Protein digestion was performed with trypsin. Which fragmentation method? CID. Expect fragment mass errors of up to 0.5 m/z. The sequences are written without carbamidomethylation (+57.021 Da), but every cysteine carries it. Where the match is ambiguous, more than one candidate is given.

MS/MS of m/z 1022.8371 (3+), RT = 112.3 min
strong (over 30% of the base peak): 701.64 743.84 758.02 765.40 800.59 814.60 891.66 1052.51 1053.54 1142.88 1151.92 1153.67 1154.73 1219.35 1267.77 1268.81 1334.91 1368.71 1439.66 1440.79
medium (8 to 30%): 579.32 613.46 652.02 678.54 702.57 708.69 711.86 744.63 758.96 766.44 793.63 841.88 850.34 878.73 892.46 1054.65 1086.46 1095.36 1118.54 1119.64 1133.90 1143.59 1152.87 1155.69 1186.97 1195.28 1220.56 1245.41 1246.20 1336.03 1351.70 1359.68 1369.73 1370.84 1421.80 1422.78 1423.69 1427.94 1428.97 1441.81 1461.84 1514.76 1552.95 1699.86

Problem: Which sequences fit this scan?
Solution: VIGECAGQM(ox)RPDAIIATNTSSLSVTEMAK, 99%

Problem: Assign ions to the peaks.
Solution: 765.40 y7 | 1052.51 y10 | 758.02 b14 2+ | 1053.54 y10 13C | 1153.67 y11 | 1267.77 y12 | 1439.66 y14 | 814.60 b15 2+ | 1368.71 y13 | 1268.81 y12 13C | 1151.92 b22 2+ | 701.64 b13 2+ | 1219.35 y23 2+ | 1334.91 y25 2+ | 891.66 b17-H2O 2+ | 1154.73 y11 13C | 1440.79 y14 13C | 1552.95 y15 | 878.73 y8 | 1369.73 y13 13C | 1351.70 y13-NH3 | 1514.76 b14 | 766.44 y7 13C | 850.34 b16 2+ | 1427.94 y27 2+ | 579.32 y5 | 1423.69 y14-NH3 13C | 1422.78 y14-NH3 | 1118.54 b10 | 1095.36 b21 2+ | 1119.64 b10 13C | 678.54 y6 | 1359.68 b26 2+ | 1195.28 b23 2+

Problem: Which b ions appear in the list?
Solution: b10, b13, b14, b15, b16, b21, b22, b23 and b26.

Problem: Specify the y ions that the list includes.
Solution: y5, y6, y7, y8, y10, y11, y12, y13, y14, y15, y23, y25 and y27.

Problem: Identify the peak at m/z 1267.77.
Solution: At m/z 1267.77 the ion is y12, which denotes the last 12 residues (NTSSLSVTEMAK), charge 1+.